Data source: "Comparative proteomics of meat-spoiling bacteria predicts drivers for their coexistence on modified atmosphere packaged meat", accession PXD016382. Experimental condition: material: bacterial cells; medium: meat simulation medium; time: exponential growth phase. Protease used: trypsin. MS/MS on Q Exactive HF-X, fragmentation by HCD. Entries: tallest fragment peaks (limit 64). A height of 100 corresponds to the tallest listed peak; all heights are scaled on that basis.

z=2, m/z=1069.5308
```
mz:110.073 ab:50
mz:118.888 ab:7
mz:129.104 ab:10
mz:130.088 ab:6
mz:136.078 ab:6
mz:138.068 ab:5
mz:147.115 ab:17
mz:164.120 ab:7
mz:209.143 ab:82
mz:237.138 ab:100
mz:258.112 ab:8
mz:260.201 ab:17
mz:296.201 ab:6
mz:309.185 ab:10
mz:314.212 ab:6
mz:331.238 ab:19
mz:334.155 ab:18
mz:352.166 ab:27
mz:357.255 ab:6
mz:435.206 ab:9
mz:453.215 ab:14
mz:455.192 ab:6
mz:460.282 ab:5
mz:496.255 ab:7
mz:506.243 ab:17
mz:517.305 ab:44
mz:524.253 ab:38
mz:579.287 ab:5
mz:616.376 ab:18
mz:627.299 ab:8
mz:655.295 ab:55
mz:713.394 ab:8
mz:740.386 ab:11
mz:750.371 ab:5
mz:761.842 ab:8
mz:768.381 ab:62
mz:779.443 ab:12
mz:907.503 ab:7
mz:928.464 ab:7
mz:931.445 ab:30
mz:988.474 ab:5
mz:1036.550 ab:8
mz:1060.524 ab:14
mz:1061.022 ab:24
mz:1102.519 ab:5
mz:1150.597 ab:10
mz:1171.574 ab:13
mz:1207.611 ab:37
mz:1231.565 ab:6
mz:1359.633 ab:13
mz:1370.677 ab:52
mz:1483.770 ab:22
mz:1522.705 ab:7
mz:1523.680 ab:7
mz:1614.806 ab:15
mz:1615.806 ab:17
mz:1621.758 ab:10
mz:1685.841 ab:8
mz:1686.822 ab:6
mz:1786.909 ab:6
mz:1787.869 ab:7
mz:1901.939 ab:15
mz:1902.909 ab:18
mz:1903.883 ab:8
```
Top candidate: HVDTAMIYGNEQYVGEALK - 0.99
Mods: none
Monoisotopic mass: 2137.0150 Da
Share of listed intensity explained: 87%
Bonds covered: 17 of 18
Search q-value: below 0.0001
Order not fixed by the main ion series: H1-V2
Assigned peaks:
```
mz:110.073 ab:50 (H immonium)
mz:118.888 ab:7 (unassigned)
mz:129.104 ab:10 (y1-18)
mz:130.088 ab:6 (y1-17)
mz:136.078 ab:6 (Y immonium)
mz:138.068 ab:5 (unassigned)
mz:147.115 ab:17 (y1)
mz:164.120 ab:7 (unassigned)
mz:209.143 ab:82 (a2)
mz:237.138 ab:100 (b2)
mz:258.112 ab:8 (int(EQ))
mz:260.201 ab:17 (y2)
mz:296.201 ab:6 (unassigned)
mz:309.185 ab:10 (unassigned)
mz:314.212 ab:6 (y3-17)
mz:331.238 ab:19 (y3)
mz:334.155 ab:18 (b3-18)
mz:352.166 ab:27 (b3)
mz:357.255 ab:6 (unassigned)
mz:435.206 ab:9 (b4-18)
mz:453.215 ab:14 (b4)
mz:455.192 ab:6 (unassigned)
mz:460.282 ab:5 (y4)
mz:496.255 ab:7 (a5)
mz:506.243 ab:17 (b5-18)
mz:517.305 ab:44 (y5)
mz:524.253 ab:38 (b5)
mz:579.287 ab:5 (unassigned)
mz:616.376 ab:18 (y6)
mz:627.299 ab:8 (a6)
mz:655.295 ab:55 (b6)
mz:713.394 ab:8 (unassigned)
mz:740.386 ab:11 (a7)
mz:750.371 ab:5 (b7-18)
mz:761.842 ab:8 (b13^2)
mz:768.381 ab:62 (b7)
mz:779.443 ab:12 (y7)
mz:907.503 ab:7 (y8)
mz:928.464 ab:7 (unassigned)
mz:931.445 ab:30 (b8)
mz:988.474 ab:5 (b9)
mz:1036.550 ab:8 (y9)
mz:1060.524 ab:14 (precursor-18^2)
mz:1061.022 ab:24 (precursor-17^2)
mz:1102.519 ab:5 (b10)
mz:1150.597 ab:10 (y10)
mz:1171.574 ab:13 (unassigned)
mz:1207.611 ab:37 (y11)
mz:1231.565 ab:6 (b11)
mz:1359.633 ab:13 (unassigned)
mz:1370.677 ab:52 (y12)
mz:1483.770 ab:22 (y13)
mz:1522.705 ab:7 (unassigned)
mz:1523.680 ab:7 (unassigned)
mz:1614.806 ab:15 (y14)
mz:1615.806 ab:17 (y14 13C)
mz:1621.758 ab:10 (b14)
mz:1685.841 ab:8 (y15)
mz:1686.822 ab:6 (unassigned)
mz:1786.909 ab:6 (y16)
mz:1787.869 ab:7 (unassigned)
mz:1901.939 ab:15 (y17)
mz:1902.909 ab:18 (unassigned)
mz:1903.883 ab:8 (unassigned)
```